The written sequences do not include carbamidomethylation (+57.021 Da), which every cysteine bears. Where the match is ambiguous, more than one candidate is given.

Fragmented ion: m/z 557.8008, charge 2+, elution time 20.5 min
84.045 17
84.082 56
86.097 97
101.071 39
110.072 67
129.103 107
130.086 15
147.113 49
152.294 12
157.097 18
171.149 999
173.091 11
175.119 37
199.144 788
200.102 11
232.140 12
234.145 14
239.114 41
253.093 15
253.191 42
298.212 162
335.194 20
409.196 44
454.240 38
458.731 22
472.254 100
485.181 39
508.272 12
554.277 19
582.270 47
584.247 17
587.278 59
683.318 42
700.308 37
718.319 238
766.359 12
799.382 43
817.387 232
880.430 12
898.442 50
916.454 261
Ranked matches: {"VVVVMDHTSK": "99%"}
PTMs: none; Elemental formula: C48H83N13O15S; Calculated mass: 1113.5852 Da; Share of listed intensity explained: 88%; Bond coverage: 8 of 9; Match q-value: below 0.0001; Protein match: Butyryl-CoA:acetate CoA transferase (Pden_4684, A1BB51); Organism: Paracoccus denitrificans
Annotated peaks: 84.082 Imm-K-NH3, 110.072 Imm-H, 129.103 y1-H2O, 130.086 y1-NH3, 147.113 y1, 171.149 a2, 199.144 b2, 234.145 y2, 239.114 int. HT, 253.093 int. DH, 298.212 b3, 335.194 y3, 409.196 y7++, 454.240 y4-H2O, 458.731 y8++, 472.254 y4, 485.181 int. MDHT, 587.278 y5, 700.308 y6-H2O, 718.319 y6, 799.382 y7-H2O, 817.387 y7, 898.442 y8-H2O, 916.454 y8

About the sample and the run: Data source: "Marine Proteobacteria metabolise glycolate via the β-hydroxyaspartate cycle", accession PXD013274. The sample derives from Paracoccus denitrificans PD1222. Sample details: strain: PD1222; material: cells; time: mid-exponential phase; extract: SDS lysate, tryptic peptides (SP3). The protease here was trypsin. Acquisition instrument: Q Exactive.